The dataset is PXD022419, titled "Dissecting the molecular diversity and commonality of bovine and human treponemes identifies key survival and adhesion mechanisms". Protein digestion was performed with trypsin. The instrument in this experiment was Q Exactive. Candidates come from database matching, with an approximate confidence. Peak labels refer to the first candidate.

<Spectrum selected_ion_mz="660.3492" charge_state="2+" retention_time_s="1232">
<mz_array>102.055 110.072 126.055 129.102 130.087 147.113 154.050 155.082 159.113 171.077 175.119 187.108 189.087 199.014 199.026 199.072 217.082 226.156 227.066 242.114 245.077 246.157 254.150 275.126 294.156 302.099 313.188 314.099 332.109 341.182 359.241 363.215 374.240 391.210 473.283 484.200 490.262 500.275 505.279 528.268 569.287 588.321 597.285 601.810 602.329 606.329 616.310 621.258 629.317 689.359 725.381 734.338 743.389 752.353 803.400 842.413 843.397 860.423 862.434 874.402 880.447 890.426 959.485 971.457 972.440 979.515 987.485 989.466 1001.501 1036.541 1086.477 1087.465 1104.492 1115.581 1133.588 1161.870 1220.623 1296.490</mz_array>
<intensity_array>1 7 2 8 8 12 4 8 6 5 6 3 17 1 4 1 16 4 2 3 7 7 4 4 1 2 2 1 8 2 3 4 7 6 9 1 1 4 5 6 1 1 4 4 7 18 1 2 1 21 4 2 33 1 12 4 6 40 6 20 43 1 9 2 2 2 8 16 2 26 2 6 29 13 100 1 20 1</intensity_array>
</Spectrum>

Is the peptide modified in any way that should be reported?
Negative.

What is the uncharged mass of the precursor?
1318.684 Da; that is (m/z − 1.00728) times 2.

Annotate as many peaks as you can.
{"147.11": "y1", "374.24": "y4", "505.28": "y5", "606.33": "y6", "743.39": "y7", "880.45": "y8", "979.52": "y9", "490.26": "y9^2", "1036.54": "y10", "1133.59": "y11", "1220.62": "y12", "187.11": "b2", "341.18": "b4", "129.10": "y1-H2O", "130.09": "y1-NH3", "588.32": "y6-H2O", "725.38": "y7-H2O", "862.43": "y8-H2O", "1115.58": "y11-H2O", "601.81": "y12-H2O^2", "159.11": "a2", "313.19": "a4", "155.08": "int. PG", "242.11": "int. SPG", "254.15": "int. PGV", "275.13": "int. HH", "294.16": "int. GVH", "391.21": "int. PGVH", "528.27": "int. PGVHH", "629.32": "int. PGVHHT", "110.07": "H immonium"}

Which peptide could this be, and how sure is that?
VSPGVHHTMGGIK - almost certain
Probably mixed in: SEDEGNSENIAR (2+), giving y1 175.12, b2 217.08, y2 246.16, b3 332.11, y3 359.24, y4 473.28, y5 602.33, y6 689.36, y7 803.40, y8 860.42, y9 989.47, y10 1104.49